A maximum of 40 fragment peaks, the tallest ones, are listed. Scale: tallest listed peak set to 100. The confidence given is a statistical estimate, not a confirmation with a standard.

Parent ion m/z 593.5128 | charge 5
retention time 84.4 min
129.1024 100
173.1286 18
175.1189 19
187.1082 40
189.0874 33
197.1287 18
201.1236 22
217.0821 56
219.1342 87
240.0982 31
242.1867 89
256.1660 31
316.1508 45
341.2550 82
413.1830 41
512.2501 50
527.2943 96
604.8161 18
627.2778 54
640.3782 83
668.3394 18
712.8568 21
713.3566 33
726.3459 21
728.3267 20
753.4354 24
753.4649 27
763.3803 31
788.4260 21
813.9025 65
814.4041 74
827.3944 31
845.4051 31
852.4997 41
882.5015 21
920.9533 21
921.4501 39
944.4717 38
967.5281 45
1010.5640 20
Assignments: y1 +R 175.12, y6 788.43, y9²⁺ +YEK 604.82, y11²⁺ +SE 712.86, y12²⁺ +T 763.38, y13²⁺ +T 813.90, y15²⁺ +DV 920.95, b4 527.29, b5 +I 640.38, b6 +I 753.46, b7 +E 882.50, b8 +Q 1010.56, int(DVT) 316.15, y11²⁺ M+1 713.36, y13²⁺ M+1 814.40, y15²⁺ M+1 921.45
Peptide call: RIQEIIEQLDVTTSEYEKEKLNER, confident
Molecular formula: C127H211N35O46
Error: +1.0 ppm
Bonds covered: 12 of 23
Source protein: 60 kDa heat shock protein, mitochondrial (HSPD1, P10809)
Location: 370-393
Protein's organism: Homo sapiens
Neutral mass: 2962.528 Da
Order taken from the database: R1-E4, D10-V11, S14-E15, Y16-K18, E19-E23

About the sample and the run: The sample was sourced from Homo sapiens. Conditions of this sample: clinical group: histologically normal; time: fetal; material: liver; extract: basic reversed-phase peptide fractionation; method: basic reversed-phase fractionation, LTQ Orbitrap Elite; fraction: 24. enzyme=trypsin. Fragment ions were generated by HCD.